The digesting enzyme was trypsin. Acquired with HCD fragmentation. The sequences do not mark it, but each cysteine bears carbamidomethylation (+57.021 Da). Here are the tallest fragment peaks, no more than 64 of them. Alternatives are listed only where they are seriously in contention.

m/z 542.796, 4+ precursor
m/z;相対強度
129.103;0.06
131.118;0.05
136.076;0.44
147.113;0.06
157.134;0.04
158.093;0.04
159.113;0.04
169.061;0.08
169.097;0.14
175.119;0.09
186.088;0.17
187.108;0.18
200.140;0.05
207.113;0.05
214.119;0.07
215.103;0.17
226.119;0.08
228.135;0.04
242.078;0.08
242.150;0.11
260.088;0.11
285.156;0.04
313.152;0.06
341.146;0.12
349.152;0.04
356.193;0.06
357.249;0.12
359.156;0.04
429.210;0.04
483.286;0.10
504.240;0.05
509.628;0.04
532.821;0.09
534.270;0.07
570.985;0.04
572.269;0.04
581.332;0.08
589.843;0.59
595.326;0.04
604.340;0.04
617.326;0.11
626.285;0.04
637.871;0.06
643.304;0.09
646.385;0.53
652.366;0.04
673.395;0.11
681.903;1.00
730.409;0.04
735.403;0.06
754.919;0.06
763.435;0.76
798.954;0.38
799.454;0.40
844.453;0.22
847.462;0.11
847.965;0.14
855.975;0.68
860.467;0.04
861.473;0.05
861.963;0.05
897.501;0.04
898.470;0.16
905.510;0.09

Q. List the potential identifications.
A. VDGSVNAYAINVSQKRKYR (very high)

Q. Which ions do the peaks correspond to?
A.
Y immonium: 136.076
y_1-NH3: 158.093
y_1: 175.119
internal NA: 186.088
a_2: 187.108
internal IN-CO: 200.140
internal VN: 214.119
b_2: 215.103
internal IN: 228.135
internal DGS-H2O: 242.078
internal DGS: 260.088
internal VNA: 285.156
b_4-H2O: 341.146
internal NAY: 349.152
b_4: 359.156
internal NVSQ: 429.210
y_7²⁺: 483.286
y_8²⁺: 532.821
y_14³⁺: 570.985
b_6: 572.269
y_9-NH3²⁺: 581.332
y_9²⁺: 589.843
b_7-NH3: 626.285
y_10-NH3²⁺: 637.871
b_7: 643.304
y_10²⁺: 646.385
y_11-NH3²⁺: 673.395
y_11²⁺: 681.903
y_12-NH3²⁺: 754.919
y_12²⁺: 763.435
y_13²⁺: 798.954
y_13²⁺+i: 799.454
y_14-NH3²⁺: 847.462
y_14-NH3²⁺+i: 847.965
y_14²⁺: 855.975
y_15²⁺: 905.510

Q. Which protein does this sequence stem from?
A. U4/U6.U5 small nuclear ribonucleoprotein 27 kDa protein (SNRNP27, Q8WVK2), residues 120 to 138.

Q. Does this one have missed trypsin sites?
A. 3, namely after K15, R16 and K17.